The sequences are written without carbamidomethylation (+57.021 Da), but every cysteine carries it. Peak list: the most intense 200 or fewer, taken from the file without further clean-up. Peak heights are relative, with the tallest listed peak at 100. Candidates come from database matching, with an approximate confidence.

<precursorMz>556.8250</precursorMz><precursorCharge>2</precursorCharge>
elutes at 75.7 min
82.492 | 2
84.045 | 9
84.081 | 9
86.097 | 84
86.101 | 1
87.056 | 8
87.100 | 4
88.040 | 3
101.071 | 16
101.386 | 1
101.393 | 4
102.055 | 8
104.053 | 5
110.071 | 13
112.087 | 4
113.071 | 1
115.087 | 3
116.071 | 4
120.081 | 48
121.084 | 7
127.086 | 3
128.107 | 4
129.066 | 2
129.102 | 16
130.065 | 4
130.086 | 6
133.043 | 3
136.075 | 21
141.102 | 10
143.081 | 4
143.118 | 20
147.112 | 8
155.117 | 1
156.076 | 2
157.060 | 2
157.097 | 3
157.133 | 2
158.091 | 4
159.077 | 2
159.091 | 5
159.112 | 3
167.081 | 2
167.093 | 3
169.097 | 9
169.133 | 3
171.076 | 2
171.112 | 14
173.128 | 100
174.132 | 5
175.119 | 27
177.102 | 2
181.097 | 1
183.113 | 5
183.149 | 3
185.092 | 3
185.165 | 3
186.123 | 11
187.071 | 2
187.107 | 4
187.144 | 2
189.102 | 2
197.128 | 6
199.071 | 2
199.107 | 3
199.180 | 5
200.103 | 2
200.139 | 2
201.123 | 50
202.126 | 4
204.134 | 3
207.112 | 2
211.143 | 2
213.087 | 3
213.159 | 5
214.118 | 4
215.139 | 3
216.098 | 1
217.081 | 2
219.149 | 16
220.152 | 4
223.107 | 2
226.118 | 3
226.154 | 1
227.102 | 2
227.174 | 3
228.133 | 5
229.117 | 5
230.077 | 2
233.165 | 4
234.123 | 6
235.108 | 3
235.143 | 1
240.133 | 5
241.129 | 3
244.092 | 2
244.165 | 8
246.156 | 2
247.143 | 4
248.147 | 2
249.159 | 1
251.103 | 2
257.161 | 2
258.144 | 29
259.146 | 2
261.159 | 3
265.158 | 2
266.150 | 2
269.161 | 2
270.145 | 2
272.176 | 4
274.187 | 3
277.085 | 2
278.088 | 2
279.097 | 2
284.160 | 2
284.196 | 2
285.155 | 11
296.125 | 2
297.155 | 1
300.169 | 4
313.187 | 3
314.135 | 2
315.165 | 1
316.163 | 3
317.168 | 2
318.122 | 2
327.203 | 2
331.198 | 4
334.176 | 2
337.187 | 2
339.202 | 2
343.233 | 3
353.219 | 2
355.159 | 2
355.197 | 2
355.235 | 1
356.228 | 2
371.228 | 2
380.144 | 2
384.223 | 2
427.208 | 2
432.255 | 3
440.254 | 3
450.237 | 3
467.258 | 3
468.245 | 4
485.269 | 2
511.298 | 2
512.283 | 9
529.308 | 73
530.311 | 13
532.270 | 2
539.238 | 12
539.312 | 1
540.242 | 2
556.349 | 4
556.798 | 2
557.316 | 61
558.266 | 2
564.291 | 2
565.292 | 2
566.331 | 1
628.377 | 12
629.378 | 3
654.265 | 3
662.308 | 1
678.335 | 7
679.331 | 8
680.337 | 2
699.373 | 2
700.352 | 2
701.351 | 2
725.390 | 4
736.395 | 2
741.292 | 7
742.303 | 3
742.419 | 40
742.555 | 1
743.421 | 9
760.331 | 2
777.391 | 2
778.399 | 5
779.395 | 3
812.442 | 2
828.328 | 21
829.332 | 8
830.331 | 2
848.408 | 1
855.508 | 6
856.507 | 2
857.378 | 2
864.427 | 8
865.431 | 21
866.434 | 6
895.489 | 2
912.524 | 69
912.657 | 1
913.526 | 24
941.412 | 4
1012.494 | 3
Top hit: SIAVNIKDPR
ID confidence: highly likely
Not ruled out: n/a
Formula: C48H85N15O15 | Calculated mass: 1111.6350 Da | Error: +0.4 ppm | Bonds covered: 4 of 9 | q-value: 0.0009 | Protein: Succinyl-CoA:glutarate CoA-transferase (Sugct, Q7TNE1) | Location: 103-112 | Organism: Mus musculus | Precursor neutral mass: 1111.635 Da | Order not shown by the fragments: S1-I2, A3-V4, I6-P9
Marked peaks: 175.119 = y_1; 628.377 = y_5; 742.419 = y_6; 912.524 = y_8; 201.123 = b_2; 371.228 = b_4; 485.269 = b_5; 158.091 = y_1-17; 725.390 = y_6-17; 183.113 = b_2-18; 353.219 = b_4-18; 467.258 = b_5-18; 468.245 = b_5-17; 173.128 = a_2; 244.165 = a_3; 343.233 = a_4; 284.196 = internal IAV; 285.155 = internal AVN; 327.203 = internal VNI; 356.228 = internal NIK; 84.081 = immonium K-17; 86.097 = immonium L/I; 87.056 = immonium N; 88.040 = immonium D; 112.087 = immonium R-17; 87.100 = immonium L/I iso1; 174.132 = a_2 iso1; 202.126 = b_2 iso1; 629.378 = y_5 iso1; 743.421 = y_6 iso1; 913.526 = y_8 iso1
Probably co-isolated: VFSVNNFQR, charge 2, m/z 555.79; its peaks: 247.143 = b_2; 334.176 = b_3; 564.291 = y_4; 678.335 = y_5; 864.427 = y_7

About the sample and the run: Sample: Mus musculus. Sample conditions: genotype: wild type. Digested with trypsin. The fragmentation method was HCD, and the measurements were made on Q Exactive Plus.